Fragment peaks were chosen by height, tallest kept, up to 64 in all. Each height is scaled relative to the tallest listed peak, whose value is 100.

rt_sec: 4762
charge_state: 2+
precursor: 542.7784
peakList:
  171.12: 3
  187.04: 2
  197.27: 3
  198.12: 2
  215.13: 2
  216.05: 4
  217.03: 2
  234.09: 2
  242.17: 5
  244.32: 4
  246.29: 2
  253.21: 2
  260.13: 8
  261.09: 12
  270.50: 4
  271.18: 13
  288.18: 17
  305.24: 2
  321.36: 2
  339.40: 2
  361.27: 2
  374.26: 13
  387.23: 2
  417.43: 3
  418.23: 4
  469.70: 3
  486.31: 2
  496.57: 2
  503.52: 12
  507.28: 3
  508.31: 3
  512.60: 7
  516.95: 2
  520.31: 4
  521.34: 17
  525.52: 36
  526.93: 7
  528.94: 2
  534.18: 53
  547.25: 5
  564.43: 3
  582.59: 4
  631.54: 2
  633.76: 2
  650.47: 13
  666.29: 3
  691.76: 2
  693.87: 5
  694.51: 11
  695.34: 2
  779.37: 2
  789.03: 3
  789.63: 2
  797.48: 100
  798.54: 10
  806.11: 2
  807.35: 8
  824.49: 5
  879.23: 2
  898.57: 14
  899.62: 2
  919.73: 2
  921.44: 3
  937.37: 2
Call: WTFEFLNK - 99%
Chemical formula: C54H73N11O13
Precursor mass error: +3.1 ppm
Cleavages seen: 6 of 7
Order not shown by the fragments: N7-K8
Matched peaks: y_6 = 797.48, p-H2O^2 = 534.18, y_4 = 521.34, b_2 = 288.18, y_7 = 898.57, y_3 = 374.26, b_2-NH3 = 271.18, y_5 = 650.47, y_2 or y_4^2 = 261.09, y_6+i = 798.54, a_2 = 260.13, b_6 = 824.49, b_7-NH3 = 921.44, b_4 = 564.43, y_6-H2O = 779.37, y_7+i = 899.62

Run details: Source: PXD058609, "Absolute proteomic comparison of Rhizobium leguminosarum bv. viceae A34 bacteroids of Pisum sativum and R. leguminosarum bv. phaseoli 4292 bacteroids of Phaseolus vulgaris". Peptides were produced with trypsin as the protease. MS/MS on LTQ Orbitrap, fragmentation by CID. The fragment scans are low resolution (about ±0.5 m/z).